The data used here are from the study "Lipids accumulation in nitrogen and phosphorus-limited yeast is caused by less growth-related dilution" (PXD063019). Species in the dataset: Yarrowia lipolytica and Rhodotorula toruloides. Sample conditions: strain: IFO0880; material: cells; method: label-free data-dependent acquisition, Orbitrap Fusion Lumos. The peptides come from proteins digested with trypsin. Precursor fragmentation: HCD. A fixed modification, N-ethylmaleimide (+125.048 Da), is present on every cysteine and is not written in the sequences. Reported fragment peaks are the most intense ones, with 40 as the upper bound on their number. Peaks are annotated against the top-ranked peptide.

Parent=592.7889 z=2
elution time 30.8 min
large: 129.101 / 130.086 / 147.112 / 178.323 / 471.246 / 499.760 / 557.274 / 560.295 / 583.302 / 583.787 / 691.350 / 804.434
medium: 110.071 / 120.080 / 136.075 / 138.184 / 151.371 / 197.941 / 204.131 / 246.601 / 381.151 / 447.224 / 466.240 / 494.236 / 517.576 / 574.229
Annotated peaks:
110.071  imm H
129.101  y1-H2O
130.086  y1-NH3
147.112  y1
381.151  b4
447.224  y4
466.240  a5
471.246  y8²⁺
494.236  b5
499.760  y9²⁺
557.274  y10²⁺
560.295  y5
583.787  precursor-H2O²⁺
691.350  y6
804.434  y7
ID: AN[+0.9840]GHLMLNGEK (high, 99%)
PTMs: deamidation on N2; Monoisotopic mass: 1183.5656 Da; Mass error: -1.9 ppm; Matched intensity: 75%; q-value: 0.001